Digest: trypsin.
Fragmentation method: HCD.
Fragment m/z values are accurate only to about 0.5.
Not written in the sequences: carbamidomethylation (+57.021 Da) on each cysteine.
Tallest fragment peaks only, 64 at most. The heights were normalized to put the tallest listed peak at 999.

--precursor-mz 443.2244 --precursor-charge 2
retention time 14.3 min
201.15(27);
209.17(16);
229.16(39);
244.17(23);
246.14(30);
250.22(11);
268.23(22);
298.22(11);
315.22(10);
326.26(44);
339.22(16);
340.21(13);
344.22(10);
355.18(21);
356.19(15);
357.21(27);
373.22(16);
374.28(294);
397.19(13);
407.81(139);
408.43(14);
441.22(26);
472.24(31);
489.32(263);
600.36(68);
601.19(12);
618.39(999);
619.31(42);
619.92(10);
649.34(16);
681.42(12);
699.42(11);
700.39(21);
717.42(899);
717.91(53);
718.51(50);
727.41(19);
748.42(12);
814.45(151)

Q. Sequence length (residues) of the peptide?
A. The peptide has 8 residues.

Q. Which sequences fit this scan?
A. APVEDQAR, 0.99

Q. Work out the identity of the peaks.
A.
y2-NH3: 229.16
y2: 246.14
b3: 268.23
y3-NH3: 357.21
y3: 374.28
y7++: 407.81
y4-NH3: 472.24
y4: 489.32
y5-H2O: 600.36
y5-H2O 13C: 601.19
y5: 618.39
y5 13C: 619.31
y6-NH3: 700.39
y6: 717.42
y7: 814.45

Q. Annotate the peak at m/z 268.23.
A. It is b3 at m/z 268.23: the first 3 residues (APV), charge 1+.

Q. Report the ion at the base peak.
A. m/z 618.39 = y5; the last 5 residues (EDQAR), charge 1+.

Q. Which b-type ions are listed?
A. b3.

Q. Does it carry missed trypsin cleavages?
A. It has none.